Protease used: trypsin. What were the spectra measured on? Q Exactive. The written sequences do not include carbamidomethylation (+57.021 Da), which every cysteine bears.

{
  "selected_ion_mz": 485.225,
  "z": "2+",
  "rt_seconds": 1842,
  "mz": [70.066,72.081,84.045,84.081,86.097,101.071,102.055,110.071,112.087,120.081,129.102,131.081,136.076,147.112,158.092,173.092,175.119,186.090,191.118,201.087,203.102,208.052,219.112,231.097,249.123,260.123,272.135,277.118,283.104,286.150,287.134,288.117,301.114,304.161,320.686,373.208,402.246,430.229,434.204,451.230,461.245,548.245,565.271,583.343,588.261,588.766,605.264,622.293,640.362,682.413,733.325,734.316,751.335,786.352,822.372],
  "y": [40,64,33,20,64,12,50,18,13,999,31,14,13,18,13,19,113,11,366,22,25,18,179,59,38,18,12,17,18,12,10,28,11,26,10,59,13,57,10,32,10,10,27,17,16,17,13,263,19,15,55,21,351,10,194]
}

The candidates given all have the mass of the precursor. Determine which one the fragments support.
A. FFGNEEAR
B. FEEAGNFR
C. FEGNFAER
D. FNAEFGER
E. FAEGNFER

E

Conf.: confident, 99%
Peak annotations:
imm E-H2O	84.045
imm E	102.055
imm R-NH3	112.087
imm F	120.081
y1-NH3	158.092
internal AE-CO	173.092
y1	175.119
a2	191.118
internal AE	201.087
b2	219.112
internal FE-CO	249.123
internal FE	277.118
internal EGN-H2O	283.104
y2-H2O	286.150
y2-NH3	287.134
internal EGN	301.114
y2	304.161
y3-NH3	434.204
y3	451.230
y4-NH3	548.245
y4	565.271
y5-NH3	605.264
y5	622.293
y6-H2O	733.325
y6	751.335
y7	822.372